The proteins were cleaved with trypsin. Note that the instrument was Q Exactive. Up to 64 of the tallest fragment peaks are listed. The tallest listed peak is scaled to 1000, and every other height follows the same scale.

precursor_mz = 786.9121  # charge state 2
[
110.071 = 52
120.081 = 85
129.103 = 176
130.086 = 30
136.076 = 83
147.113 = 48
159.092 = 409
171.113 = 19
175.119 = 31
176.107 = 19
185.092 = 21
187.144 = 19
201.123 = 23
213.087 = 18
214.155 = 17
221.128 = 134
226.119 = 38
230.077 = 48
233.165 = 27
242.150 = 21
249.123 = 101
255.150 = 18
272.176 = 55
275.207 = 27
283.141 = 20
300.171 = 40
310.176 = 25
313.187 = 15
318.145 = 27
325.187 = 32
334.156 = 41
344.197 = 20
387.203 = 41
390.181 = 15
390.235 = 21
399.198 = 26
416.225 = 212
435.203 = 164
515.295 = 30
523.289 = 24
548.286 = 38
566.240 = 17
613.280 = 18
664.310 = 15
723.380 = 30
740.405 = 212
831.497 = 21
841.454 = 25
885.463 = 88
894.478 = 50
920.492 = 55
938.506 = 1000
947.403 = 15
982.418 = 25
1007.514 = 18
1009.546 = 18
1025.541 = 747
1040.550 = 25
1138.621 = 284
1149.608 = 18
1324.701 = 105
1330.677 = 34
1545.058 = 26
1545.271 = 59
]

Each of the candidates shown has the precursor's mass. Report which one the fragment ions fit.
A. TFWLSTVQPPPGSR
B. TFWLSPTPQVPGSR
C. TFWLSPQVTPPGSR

TFWLSPTPQVPGSR, candidate B.

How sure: very strong
Matched peaks: y9 at 938.506 | y10 at 1025.541 | immonium W at 159.092 | y11 at 1138.621 | y7 at 740.405 | y4 at 416.225 | b3 at 435.203 | a2 at 221.128 | y12 at 1324.701 | b2 at 249.123 | immonium F at 120.081 | y9-H2O at 920.492 | int WL-CO at 272.176 | int FW at 334.156 | int WLS at 387.203 | int WL at 300.171 | b4 at 548.286 | int PQ at 226.119 | int PQV at 325.187 | y1 at 175.119 | y5 at 515.295 | y7-NH3 at 723.380 | y4-NH3 at 399.198 | y8 at 841.454 | int PTPQV at 523.289 | int LS at 201.123 | int SP at 185.092